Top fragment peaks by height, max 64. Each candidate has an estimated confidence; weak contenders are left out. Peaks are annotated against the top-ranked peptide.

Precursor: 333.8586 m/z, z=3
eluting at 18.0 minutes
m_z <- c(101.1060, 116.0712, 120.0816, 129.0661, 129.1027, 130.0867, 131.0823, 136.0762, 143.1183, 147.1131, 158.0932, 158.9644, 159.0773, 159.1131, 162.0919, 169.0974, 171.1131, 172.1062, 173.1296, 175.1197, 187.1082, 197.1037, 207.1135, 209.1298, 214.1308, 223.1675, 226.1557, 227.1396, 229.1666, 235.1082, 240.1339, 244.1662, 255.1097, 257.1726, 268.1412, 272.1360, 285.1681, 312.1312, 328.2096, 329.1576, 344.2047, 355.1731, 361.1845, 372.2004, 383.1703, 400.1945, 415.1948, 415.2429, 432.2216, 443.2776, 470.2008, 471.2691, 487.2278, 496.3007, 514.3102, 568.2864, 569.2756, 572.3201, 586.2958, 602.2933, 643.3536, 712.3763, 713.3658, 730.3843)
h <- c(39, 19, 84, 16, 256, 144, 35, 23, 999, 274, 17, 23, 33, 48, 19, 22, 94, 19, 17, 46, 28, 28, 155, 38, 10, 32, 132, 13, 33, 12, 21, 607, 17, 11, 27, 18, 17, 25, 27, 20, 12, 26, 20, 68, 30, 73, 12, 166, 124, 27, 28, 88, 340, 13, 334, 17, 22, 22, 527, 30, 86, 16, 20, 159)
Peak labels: {"immonium K": 101.1060, "internal AG": 129.0661, "y1-H2O": 129.1027, "y1-NH3": 130.0867, "internal SA-CO": 131.0823, "a2": 143.1183, "y1": 147.1131, "internal SA": 159.0773, "internal VS-CO": 159.1131, "internal VS-H2O": 169.0974, "b2": 171.1131, "internal VS": 187.1082, "internal GR": 214.1308, "y2-H2O": 226.1557, "y2-NH3": 227.1396, "y2": 244.1662, "internal RD": 272.1360, "internal AGR": 285.1681, "internal GRD": 329.1576, "internal SAGR": 372.2004, "internal AGRD": 400.1945, "y5": 572.3201, "y6": 643.3536, "y7-H2O": 712.3763, "y7-NH3": 713.3658, "y7": 730.3843}
Best match: GIVSAGRDPK
Confidence: 0.99
Formula: C42H74N14O14; Precursor error: +3.1 ppm; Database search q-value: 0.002; Measured neutral mass: 998.554 Da; Order not shown by the fragments: G1-I2, G6-D8

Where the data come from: Recorded for this sample: material: cell pellet. The protease used was trypsin. The mass spectrometer was Q Exactive.